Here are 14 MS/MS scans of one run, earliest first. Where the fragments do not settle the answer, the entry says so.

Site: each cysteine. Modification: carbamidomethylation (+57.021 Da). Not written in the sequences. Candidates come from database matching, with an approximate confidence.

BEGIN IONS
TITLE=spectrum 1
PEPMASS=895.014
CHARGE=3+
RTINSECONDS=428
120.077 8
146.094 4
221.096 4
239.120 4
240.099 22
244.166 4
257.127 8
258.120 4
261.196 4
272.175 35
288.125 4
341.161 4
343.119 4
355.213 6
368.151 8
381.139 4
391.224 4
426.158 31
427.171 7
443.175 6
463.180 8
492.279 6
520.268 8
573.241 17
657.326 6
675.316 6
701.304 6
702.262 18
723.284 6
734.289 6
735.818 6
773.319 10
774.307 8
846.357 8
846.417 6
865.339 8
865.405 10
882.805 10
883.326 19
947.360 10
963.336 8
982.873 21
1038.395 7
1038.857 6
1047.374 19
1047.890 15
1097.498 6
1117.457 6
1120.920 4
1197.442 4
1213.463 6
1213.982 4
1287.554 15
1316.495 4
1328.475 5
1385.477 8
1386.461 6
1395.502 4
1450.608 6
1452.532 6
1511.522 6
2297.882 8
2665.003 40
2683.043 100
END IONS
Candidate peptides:
1. QQEGFEAESEYGDSYDNGSHT(ph)PR (98%)
Measured neutral mass: 2682.020 Da
Identified fragments: 272.18 [y2], 734.29 [y6], 1213.46 [y10], 1328.48 [y11], 947.36 [y16 2+], 982.87 [y17 2+], 1047.37 [y18 2+], 1120.92 [y19 2+], 2297.88 [y20], 257.13 [b2], 355.21 [y3-H3PO4], 865.41 [y8-H3PO4], 1287.55 [y12-H3PO4], 1450.61 [y13-H3PO4], 1038.40 [y18-H2O 2+], 1038.86 [y18-NH3 2+], 240.10 [b2-NH3], 368.15 [b3-H2O], 426.16 [b4-NH3], 573.24 [b5-NH3], 702.26 [b6-NH3], 773.32 [b7-NH3], 1117.46 [b10-H2O], 1452.53 [b13-H2O], 1197.44 [b21-H2O 2+], 2683.04 [precursor], 463.18 [internal EGFE]

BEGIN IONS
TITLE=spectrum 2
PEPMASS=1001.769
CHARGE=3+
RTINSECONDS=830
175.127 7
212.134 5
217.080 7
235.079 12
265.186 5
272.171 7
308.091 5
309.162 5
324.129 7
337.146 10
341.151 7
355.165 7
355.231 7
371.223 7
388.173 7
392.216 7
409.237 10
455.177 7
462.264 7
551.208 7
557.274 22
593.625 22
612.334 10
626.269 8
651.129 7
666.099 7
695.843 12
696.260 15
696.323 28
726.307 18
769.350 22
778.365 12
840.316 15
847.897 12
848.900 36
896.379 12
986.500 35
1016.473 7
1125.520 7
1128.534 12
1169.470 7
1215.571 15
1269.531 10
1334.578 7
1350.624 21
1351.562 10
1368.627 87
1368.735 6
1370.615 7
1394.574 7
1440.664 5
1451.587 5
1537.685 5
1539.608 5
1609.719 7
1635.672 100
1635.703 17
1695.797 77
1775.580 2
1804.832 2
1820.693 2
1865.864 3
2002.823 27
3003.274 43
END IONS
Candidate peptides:
1. WGTGPPADNGTASGVPSGPASGNQGSDQT(ph)PR (85%)
2. anything else (15%)
Measured neutral mass: 3002.285 Da
Identified fragments: 272.17 [y2], 696.26 [y5], 840.32 [y7], 1394.57 [y13], 1451.59 [y14], 726.31 [y14 2+], 1635.67 [y16], 896.38 [b9], 1269.53 [b14], 1368.63 [b15], 1609.72 [b18], 1440.66 [y15-H3PO4], 1537.69 [y16-H3PO4], 769.35 [y16-H3PO4 2+], 1350.62 [b15-H2O], 3003.27 [precursor]

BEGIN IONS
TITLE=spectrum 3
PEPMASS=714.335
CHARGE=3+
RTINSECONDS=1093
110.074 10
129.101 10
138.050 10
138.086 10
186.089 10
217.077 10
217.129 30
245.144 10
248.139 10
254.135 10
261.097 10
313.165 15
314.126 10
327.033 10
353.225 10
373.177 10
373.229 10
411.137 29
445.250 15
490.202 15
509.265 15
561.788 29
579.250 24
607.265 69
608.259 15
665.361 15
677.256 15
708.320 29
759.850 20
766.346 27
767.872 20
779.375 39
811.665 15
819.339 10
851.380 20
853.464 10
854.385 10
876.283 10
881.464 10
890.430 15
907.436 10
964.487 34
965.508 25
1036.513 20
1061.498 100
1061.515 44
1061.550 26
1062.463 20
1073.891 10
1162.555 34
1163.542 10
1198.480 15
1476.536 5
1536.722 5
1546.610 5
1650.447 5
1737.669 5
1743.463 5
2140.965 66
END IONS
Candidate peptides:
1. SRS(ph)PVPFQTPGQGNYGVNR (70%)
2. S(ph)RSPVPFQTPGQGNYGVNR (20%)
The doubt is over which residue is modified.
Measured neutral mass: 2139.983 Da
Identified fragments (first sequence): 445.25 [y4], 779.38 [y7], 907.44 [y8], 1061.52 [y10], 1162.56 [y11], 767.87 [y14 2+], 411.14 [b3], 607.27 [b5], 851.38 [b7], 313.17 [b3-H3PO4], 881.46 [b8-H3PO4], 1062.46 [b9-H2O], 708.32 [precursor-H2O 3+]

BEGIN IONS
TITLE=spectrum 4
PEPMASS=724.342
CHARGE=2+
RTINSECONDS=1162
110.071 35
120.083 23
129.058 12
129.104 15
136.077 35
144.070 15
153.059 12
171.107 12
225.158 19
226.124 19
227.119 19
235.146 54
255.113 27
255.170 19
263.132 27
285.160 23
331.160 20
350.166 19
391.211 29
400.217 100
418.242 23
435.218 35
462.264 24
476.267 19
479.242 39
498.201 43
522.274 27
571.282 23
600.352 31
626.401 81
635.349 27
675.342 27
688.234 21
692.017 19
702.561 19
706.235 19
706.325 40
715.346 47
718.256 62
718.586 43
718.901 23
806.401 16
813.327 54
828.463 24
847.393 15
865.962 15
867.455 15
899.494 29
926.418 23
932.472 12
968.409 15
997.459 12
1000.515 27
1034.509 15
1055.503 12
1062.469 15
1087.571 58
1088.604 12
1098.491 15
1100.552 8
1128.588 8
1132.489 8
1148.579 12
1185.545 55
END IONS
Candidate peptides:
1. VYSTALDSLPSS(ph)K (80%)
2. VYSTALDSLPS(ph)SK (20%)
The doubt is over which residue is modified.
Measured neutral mass: 1446.669 Da
Identified fragments (first sequence): 498.20 [y4], 813.33 [y7], 926.42 [y8], 997.46 [y9], 1098.49 [y10], 1185.55 [y11], 350.17 [b3], 635.35 [b6], 400.22 [y4-H3PO4], 828.46 [y8-H3PO4], 899.49 [y9-H3PO4], 1000.52 [y10-H3PO4], 1087.57 [y11-H3PO4], 932.47 [b9-H2O], 235.15 [a2], 675.34 [precursor-H3PO4 2+], 715.35 [precursor-H2O 2+], 136.08 [immonium Y]

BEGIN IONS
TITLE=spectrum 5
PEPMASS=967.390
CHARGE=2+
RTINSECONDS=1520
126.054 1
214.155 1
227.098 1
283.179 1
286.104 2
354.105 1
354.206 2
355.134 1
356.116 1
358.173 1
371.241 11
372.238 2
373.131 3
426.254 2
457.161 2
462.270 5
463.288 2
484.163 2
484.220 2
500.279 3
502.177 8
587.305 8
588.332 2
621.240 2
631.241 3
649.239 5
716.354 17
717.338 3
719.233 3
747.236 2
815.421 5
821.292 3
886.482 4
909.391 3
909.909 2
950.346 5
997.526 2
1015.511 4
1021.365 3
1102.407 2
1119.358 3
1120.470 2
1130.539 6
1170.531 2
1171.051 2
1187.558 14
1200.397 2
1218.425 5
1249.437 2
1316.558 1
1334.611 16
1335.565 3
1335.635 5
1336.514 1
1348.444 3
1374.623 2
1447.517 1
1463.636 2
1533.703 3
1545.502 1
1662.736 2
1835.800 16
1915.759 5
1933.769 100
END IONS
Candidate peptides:
1. S(ph)SESEFGDEAVESEPVR (50%)
2. SSES(ph)EFGDEAVESEPVR (25%)
3. SS(ph)ESEFGDEAVESEPVR (20%)
The doubt is over which residue is modified.
Measured neutral mass: 1932.765 Da
Identified fragments (first sequence): 371.24 [y3], 500.28 [y4], 587.31 [y5], 716.35 [y6], 815.42 [y7], 1015.51 [y9], 1130.54 [y10], 1187.56 [y11], 1334.61 [y12], 1463.64 [y13], 747.24 [b6], 1119.36 [b10], 1218.43 [b11], 1170.53 [y11-NH3], 1662.74 [y15-NH3], 286.10 [b3-H3PO4], 373.13 [b4-H3PO4], 502.18 [b5-H3PO4], 649.24 [b6-H3PO4], 821.29 [b8-H3PO4], 950.35 [b9-H3PO4], 1021.37 [b10-H3PO4], 1200.40 [b11-H2O], 1336.51 [b13-H3PO4], 1545.50 [b14-H2O], 719.23 [a6], 1933.77 [precursor]

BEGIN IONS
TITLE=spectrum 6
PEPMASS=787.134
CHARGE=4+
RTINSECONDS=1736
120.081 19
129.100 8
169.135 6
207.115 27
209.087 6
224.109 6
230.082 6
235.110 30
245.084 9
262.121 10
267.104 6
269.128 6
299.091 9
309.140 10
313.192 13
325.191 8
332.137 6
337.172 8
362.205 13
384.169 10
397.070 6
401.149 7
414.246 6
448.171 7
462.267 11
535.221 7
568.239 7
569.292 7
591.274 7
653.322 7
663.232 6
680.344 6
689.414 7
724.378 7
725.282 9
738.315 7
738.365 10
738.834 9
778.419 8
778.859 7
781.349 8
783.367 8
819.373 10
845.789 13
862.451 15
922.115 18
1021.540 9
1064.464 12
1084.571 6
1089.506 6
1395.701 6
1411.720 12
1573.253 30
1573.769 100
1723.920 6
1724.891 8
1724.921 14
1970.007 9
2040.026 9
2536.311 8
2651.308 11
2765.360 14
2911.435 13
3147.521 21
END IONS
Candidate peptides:
1. SFFNDNGPVQAGSTPSKPLERPIDNDSQK (90%)
Measured neutral mass: 3144.507 Da
Identified fragments: 362.21 [y3], 591.27 [y5], 819.37 [y7], 1411.72 [y12], 1723.92 [y15], 862.45 [y15 2+], 2040.03 [y19], 1084.57 [y20 2+], 922.12 [y26 3+], 2911.44 [y27], 235.11 [b2], 725.28 [b6], 2651.31 [b25-H2O], 207.12 [a2], 120.08 [immonium F]

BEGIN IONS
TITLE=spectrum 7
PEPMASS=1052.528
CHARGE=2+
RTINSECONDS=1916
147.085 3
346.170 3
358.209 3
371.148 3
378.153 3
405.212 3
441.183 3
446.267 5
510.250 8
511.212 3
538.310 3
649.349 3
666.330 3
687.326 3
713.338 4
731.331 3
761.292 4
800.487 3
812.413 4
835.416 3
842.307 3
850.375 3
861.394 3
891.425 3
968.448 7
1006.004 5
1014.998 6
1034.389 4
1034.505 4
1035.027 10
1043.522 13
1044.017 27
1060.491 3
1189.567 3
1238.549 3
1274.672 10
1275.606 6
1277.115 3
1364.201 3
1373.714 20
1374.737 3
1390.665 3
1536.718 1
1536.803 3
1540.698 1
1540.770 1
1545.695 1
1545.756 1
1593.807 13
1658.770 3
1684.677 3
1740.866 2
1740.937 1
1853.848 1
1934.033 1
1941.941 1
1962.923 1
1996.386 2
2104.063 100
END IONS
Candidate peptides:
1. YTVFGYVTENEELLADLK (90%)
Measured neutral mass: 2103.041 Da
Identified fragments: 446.27 [y4], 1274.67 [y11], 1373.71 [y12], 1536.80 [y13], 1593.81 [y14], 1740.87 [y15], 731.33 [b6], 1060.49 [b9], 1545.70 [b13], 1658.77 [b14], 346.17 [b3-H2O], 713.34 [b6-H2O], 812.41 [b7-H2O], 1043.52 [precursor-H2O 2+], 1044.02 [precursor-NH3 2+], 405.21 [internal TVFG]

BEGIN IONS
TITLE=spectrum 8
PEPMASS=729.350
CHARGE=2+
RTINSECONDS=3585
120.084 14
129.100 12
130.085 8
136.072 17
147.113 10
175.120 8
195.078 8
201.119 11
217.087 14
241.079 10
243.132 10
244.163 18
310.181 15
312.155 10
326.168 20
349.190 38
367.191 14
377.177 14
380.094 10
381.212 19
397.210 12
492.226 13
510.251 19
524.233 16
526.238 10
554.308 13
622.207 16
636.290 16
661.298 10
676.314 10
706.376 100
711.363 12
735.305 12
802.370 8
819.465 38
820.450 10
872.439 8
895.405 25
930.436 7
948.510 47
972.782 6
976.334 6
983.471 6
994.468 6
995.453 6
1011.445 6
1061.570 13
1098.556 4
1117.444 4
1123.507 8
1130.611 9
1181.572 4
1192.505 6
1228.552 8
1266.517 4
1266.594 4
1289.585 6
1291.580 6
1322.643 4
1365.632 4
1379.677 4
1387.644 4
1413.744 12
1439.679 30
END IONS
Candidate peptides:
1. QT(ph)SIELPVEAYK (50%)
2. QTS(ph)IELPVEAYK (45%)
The doubt is over which residue is modified.
Measured neutral mass: 1456.685 Da
Identified fragments (first sequence): 147.11 [y1], 310.18 [y2], 381.21 [y3], 510.25 [y4], 706.38 [y6], 819.47 [y7], 948.51 [y8], 1061.57 [y9], 130.09 [y1-NH3], 1130.61 [y10-H2O], 622.21 [b5-NH3], 735.31 [b6-NH3], 930.44 [b8-H2O], 326.17 [internal PVE], 397.21 [internal PVEA]

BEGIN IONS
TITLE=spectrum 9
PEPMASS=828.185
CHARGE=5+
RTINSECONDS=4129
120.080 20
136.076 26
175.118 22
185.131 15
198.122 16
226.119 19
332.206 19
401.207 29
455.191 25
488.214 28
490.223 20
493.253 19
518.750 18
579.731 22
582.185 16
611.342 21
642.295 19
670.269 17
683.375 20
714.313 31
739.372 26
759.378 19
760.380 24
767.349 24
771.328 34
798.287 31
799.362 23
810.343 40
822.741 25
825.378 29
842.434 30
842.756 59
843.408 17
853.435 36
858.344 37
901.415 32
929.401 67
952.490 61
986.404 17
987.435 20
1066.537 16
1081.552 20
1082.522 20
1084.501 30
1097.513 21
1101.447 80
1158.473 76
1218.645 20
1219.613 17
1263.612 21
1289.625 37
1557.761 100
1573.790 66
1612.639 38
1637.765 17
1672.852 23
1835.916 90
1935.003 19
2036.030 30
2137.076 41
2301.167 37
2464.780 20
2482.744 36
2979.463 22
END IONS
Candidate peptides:
1. SEDRPEGSAGDGPENNPQYTTVYVGNLAHEVNQGELHR (99%)
Measured neutral mass: 4135.889 Da
Identified fragments: 175.12 [y1], 739.37 [y6], 853.44 [y7], 952.49 [y8], 1081.55 [y9], 1289.63 [y11], 1573.79 [y14], 1672.85 [y15], 1835.92 [y16], 1935.00 [y17], 2036.03 [y18], 2137.08 [y19], 842.43 [y22 3+], 2979.46 [y26], 488.21 [b4], 714.31 [b6], 771.33 [b7], 858.34 [b8], 929.40 [b9], 986.40 [b10], 1101.45 [b11], 1158.47 [b12], 579.73 [b12 2+], 1612.64 [b16], 226.12 [internal PQ], 455.19 [internal PENN], 136.08 [immonium Y]

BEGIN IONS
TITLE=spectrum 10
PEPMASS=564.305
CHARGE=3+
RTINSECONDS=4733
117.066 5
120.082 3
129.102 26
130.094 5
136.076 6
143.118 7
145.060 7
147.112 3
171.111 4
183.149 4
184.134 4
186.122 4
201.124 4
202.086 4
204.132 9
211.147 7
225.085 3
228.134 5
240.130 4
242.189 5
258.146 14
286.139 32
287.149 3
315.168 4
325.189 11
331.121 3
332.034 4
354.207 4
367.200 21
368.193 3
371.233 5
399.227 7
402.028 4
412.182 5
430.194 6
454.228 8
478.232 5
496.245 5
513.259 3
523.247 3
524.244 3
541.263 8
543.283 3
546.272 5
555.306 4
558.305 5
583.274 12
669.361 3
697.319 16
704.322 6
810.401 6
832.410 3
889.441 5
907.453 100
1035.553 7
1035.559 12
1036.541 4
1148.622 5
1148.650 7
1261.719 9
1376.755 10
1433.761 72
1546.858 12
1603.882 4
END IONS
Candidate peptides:
1. SGLGDILKPLNSEYGK (99%)
Measured neutral mass: 1689.893 Da
Identified fragments: 147.11 [y1], 204.13 [y2], 367.20 [y3], 496.25 [y4], 583.27 [y5], 697.32 [y6], 810.40 [y7], 907.45 [y8], 454.23 [y8 2+], 1035.55 [y9], 1148.62 [y10], 1261.72 [y11], 1376.76 [y12], 1433.76 [y13], 1546.86 [y14], 1603.88 [y15], 145.06 [b2], 258.15 [b3], 315.17 [b4], 430.19 [b5], 543.28 [b6], 129.10 [y1-H2O], 186.12 [y2-H2O], 478.23 [y4-H2O], 889.44 [y8-H2O], 240.13 [b3-H2O], 412.18 [b5-H2O], 117.07 [a2], 558.31 [precursor-H2O 3+], 228.13 [internal LN], 242.19 [internal LK], 286.14 [internal LGD], 325.19 [internal PLN], 399.23 [internal LGDI], 541.26 [internal PLNSE], 704.32 [internal PLNSEY], 136.08 [immonium Y]

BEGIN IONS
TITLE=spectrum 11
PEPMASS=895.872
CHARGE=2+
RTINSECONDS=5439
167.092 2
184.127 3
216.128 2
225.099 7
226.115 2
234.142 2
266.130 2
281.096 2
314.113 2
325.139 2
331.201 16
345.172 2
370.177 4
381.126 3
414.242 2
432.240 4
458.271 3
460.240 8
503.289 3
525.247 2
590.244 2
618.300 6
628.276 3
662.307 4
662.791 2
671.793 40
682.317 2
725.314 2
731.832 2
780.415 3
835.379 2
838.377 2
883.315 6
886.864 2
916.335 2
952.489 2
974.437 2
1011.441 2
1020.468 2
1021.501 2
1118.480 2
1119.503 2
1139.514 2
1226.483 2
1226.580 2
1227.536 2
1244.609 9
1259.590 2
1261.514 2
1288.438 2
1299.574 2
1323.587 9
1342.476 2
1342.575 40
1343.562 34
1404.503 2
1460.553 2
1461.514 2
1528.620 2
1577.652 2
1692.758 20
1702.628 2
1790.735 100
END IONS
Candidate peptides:
1. VNSS(ph)PSM(ox)CTLDATPSK (55%)
2. VNS(ph)SPSM(ox)CTLDATPSK (45%)
The doubt is over which residue is modified.
Measured neutral mass: 1789.729 Da
Identified fragments (first sequence): 234.14 [y2], 331.20 [y3], 432.24 [y4], 503.29 [y5], 618.30 [y6], 1139.51 [y10], 1323.59 [y12], 662.31 [y12 2+], 1577.65 [y14], 1288.44 [b11], 1460.55 [b13], 414.24 [y4-H2O], 370.18 [b4-H3PO4], 1261.51 [b12-H3PO4], 1342.48 [b12-NH3], 886.86 [precursor-H2O 2+], 1790.74 [precursor]

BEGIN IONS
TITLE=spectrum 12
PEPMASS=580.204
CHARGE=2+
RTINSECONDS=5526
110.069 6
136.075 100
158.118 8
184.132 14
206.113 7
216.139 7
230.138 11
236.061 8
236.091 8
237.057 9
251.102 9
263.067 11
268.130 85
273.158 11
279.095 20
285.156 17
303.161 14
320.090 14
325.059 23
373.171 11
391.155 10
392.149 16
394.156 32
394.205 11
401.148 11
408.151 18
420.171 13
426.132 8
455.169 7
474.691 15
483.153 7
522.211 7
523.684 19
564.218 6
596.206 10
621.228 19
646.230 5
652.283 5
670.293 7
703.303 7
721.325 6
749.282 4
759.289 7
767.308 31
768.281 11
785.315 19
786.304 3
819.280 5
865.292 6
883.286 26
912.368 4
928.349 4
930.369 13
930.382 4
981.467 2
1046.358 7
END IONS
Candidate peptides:
1. (ac)-AYDM(ox)GYSS(ph)K (90%)
2. (ac)-AYDM(ox)GYS(ph)SK (10%)
The doubt is over which residue is modified.
Measured neutral mass: 1158.393 Da
Identified fragments (first sequence): 401.15 [y3], 564.22 [y4], 621.23 [y5], 768.28 [y6], 883.29 [y7], 1046.36 [y8], 523.68 [y8 2+], 392.15 [b3], 596.21 [b5], 216.14 [y2-H3PO4], 303.16 [y3-H3PO4], 670.29 [y6-H3PO4], 785.32 [y7-H3PO4], 865.29 [y7-H2O], 474.69 [y8-H3PO4 2+], 320.09 [internal DM(ox)G], 136.08 [immonium Y]

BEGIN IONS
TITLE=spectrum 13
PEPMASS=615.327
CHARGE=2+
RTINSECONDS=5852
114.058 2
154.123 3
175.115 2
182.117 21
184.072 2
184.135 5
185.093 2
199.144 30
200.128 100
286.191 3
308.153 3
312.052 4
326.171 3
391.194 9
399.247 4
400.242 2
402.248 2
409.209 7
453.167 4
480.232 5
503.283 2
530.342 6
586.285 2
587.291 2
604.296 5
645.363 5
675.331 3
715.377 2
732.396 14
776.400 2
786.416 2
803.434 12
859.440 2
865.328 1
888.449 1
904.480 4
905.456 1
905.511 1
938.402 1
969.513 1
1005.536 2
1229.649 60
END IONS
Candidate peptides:
1. (pyro)-QITTASDNLRK (99%)
Measured neutral mass: 1228.639 Da
Identified fragments: 530.34 [y4], 645.36 [y5], 732.40 [y6], 803.43 [y7], 904.48 [y8], 1005.54 [y9], 326.17 [b3], 286.19 [y2-NH3], 715.38 [y6-NH3], 786.42 [y7-NH3], 409.21 [b4-H2O], 1229.65 [precursor]

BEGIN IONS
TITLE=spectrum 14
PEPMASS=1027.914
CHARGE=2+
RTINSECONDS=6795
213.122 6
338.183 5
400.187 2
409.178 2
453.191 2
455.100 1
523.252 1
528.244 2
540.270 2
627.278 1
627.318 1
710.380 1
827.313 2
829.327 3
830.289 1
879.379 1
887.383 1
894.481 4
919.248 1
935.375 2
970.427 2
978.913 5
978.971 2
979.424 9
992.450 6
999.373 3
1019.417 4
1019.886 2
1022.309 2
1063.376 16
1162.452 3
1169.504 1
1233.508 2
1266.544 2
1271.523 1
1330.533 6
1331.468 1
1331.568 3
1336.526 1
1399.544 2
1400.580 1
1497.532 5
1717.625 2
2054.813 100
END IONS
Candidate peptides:
1. ISSNGVS(ph)PAVSM(ox)NM(ox)DDYR (90%)
Measured neutral mass: 2053.813 Da
Identified fragments: 338.18 [y2], 829.33 [y6], 1063.38 [y8], 1162.45 [y9], 1233.51 [y10], 1330.53 [y11], 1497.53 [y12], 827.31 [y14 2+], 992.45 [b10], 1717.63 [b16], 1266.54 [y11-CH4SO], 1399.54 [y12-H3PO4], 540.27 [b6-H2O], 627.32 [b7-H3PO4], 894.48 [b10-H3PO4], 978.91 [precursor-H3PO4 2+], 1019.42 [precursor-NH3 2+], 2054.81 [precursor]

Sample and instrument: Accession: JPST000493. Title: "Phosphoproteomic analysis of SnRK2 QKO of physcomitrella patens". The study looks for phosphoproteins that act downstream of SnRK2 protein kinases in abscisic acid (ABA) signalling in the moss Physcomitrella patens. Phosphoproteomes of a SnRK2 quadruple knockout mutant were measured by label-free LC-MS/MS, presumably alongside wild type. Sample details: organism: Physcomitrella patens. Enzyme used for proteolysis: trypsin. The instrument was TripleTOF 5600.